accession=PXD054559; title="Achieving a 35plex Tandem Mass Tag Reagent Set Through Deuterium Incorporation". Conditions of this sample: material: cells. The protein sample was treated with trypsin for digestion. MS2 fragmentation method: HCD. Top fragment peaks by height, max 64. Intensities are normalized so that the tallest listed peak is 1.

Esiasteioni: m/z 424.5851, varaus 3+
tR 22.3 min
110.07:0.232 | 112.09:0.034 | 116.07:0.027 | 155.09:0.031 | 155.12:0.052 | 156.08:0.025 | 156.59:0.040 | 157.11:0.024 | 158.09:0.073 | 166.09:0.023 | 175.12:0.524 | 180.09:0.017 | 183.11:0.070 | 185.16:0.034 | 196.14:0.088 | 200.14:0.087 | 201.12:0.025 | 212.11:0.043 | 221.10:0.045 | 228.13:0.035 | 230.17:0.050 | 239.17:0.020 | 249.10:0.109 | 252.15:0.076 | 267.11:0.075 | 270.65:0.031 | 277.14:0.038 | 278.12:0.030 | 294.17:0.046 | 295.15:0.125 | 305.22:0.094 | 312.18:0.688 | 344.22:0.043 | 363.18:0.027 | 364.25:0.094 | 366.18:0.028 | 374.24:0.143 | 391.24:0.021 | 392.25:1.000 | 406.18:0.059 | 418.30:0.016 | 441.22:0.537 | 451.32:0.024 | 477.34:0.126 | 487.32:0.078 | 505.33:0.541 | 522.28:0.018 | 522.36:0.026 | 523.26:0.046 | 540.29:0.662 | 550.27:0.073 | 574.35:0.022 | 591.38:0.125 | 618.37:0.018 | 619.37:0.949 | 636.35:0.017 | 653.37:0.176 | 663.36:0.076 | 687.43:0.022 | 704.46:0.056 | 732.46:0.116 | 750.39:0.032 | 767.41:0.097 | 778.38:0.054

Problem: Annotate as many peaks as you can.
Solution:
| m/z | ion |
|---|---|
| 175.12 | y1 |
| 312.18 | y2 |
| 156.59 | y2++ |
| 441.22 | y3 |
| 540.29 | y4 |
| 270.65 | y4++ |
| 653.37 | y5 |
| 767.41 | y6 |
| 392.25 | b1 |
| 505.33 | b2 |
| 619.37 | b3 |
| 732.46 | b4 |
| 157.11 | y1-H2O |
| 158.09 | y1-NH3 |
| 294.17 | y2-H2O |
| 295.15 | y2-NH3 |
| 212.11 | y3-H2O++ |
| 522.28 | y4-H2O |
| 523.26 | y4-NH3 |
| 636.35 | y5-NH3 |
| 750.39 | y6-NH3 |
| 487.32 | b2-H2O |
| 364.25 | a1 |
| 477.34 | a2 |
| 591.38 | a3 |
| 704.46 | a4 |
| 200.14 | internal IN-CO |
| 228.13 | internal IN |
| 249.10 | internal EH-H2O |
| 267.11 | internal EH |
| 366.18 | internal VEH |
| 110.07 | immonium H |
| 112.09 | immonium R-NH3 |
| 305.22 | whole tag |

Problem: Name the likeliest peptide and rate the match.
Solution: (tmtpro)-SINIVEHR
Confidence: 0.99

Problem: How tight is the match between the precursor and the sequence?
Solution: The theoretical value, m/z 424.5846, yields a relative error of +1.3 ppm.

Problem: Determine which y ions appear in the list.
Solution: y1, y2, y3, y4, y5 and y6.

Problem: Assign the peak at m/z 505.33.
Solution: The signal at m/z 505.33 corresponds to b2, namely the first 2 residues (SI), charge 1+.

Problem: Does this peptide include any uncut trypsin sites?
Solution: There are none.